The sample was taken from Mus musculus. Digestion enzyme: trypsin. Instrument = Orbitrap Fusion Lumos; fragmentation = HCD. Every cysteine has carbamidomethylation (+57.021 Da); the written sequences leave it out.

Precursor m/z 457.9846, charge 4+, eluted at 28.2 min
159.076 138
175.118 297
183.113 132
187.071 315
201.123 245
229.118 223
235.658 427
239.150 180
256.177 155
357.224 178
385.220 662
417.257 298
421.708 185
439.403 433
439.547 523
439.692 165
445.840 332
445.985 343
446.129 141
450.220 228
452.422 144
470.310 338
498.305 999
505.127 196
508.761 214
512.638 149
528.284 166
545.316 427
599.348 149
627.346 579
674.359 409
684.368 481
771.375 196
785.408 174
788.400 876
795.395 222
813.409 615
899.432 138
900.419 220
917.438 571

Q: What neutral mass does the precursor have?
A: 1827.909 Da [(m/z − 1.00728) × 4].

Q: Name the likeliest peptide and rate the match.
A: VRELEGEVENEQK(+114.04)R
Confidence: firm, 99%

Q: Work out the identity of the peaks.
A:
175.12: y1
417.26: y2
545.32: y3
674.36: y4
788.40: y5
917.44: y6
508.76: y7 2+
256.18: b2
385.22: b3
498.31: b4
627.35: b5
684.37: b6
813.41: b7
528.28: y3-NH3
771.38: y5-NH3
899.43: y6-H2O
900.42: y6-NH3
450.22: y6-H2O 2+
239.15: b2-NH3
795.40: b7-H2O
357.22: a3
470.31: a4
599.35: a5
159.08: int. EG-CO
187.07: int. EG
201.12: int. EV-CO
229.12: int. EV

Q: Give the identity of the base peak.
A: mz=498.305; ion=b4; description=the first 4 residues (VREL), charge 1+

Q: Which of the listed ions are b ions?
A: b2, b3, b4, b5, b6 and b7.

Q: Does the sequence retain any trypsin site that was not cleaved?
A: The sequence shows 1: after R2.

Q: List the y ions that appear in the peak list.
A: y1, y2, y3, y4, y5, y6 and y7.